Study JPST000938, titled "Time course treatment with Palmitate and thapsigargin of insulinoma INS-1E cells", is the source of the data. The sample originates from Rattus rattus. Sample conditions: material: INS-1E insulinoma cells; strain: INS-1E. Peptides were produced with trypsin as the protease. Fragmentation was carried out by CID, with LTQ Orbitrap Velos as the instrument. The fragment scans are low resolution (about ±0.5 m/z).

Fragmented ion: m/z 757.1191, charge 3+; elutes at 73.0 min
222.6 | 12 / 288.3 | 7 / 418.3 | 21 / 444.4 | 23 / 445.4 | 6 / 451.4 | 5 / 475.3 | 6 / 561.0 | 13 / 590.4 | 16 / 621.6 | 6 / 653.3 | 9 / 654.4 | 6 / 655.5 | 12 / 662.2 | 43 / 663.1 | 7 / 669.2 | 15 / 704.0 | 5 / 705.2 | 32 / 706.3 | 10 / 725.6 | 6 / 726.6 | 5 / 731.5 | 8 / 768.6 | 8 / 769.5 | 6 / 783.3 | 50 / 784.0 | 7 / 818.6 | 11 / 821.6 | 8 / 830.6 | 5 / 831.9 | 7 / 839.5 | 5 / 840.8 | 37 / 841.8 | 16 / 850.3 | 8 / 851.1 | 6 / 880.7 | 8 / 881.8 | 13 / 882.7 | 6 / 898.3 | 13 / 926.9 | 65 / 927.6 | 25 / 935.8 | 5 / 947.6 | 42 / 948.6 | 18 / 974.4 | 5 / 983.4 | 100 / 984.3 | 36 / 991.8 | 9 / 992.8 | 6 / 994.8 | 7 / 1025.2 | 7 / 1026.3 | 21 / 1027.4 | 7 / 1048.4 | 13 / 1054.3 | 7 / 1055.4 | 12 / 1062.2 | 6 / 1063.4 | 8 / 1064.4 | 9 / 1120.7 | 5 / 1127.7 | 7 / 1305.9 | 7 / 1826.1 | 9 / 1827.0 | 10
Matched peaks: 288.3 is y2 +LR, 444.4 is y3 +R, 222.6 is y3^2, 662.2 is y11^2, 783.3 is y13^2 +LE, 840.8 is y14^2 +D, 561.0 is y14^3, 898.3 is y15^2 +D, 926.9 is y16^2 +G, 418.3 is b1 +(+304.21)-L, 475.3 is b2 +G, 590.4 is b3 +D, 705.2 is b4 +D, 818.6 is b5 +L, 947.6 is b6 +E, 1826.1 is b14, 991.8 is b15^2 +R, 1048.4 is b16^2 +L, 655.5 is y5-NH3, 768.6 is y6-NH3, 880.7 is y7-H2O, 1305.9 is y11-NH3, 1127.7 is b8-H2O, 653.3 is y11-H2O^2 or y11-NH3^2, 445.4 is y3 isotope, 706.3 is b4 isotope, 948.6 is b6 isotope, 1827.0 is b14 isotope
Putative peptide: (+304.21)-LGDDLEPTLLLLLDRLR [99%]
Chemical formula: C95[13C]7H177N26[15N]O30 | Monoisotopic mass: 2268.3360 Da | Precursor error: -0.2 ppm | Matched intensity: 55% | Bonds covered: 9 of 16 | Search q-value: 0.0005 | Source protein: Cullin-associated NEDD8-dissociated protein 2 (Cand2, Q9R0L4) | Residues: 643-659 | Measured neutral mass: 2268.335 Da | Order not fixed by the main ion series: P7-D14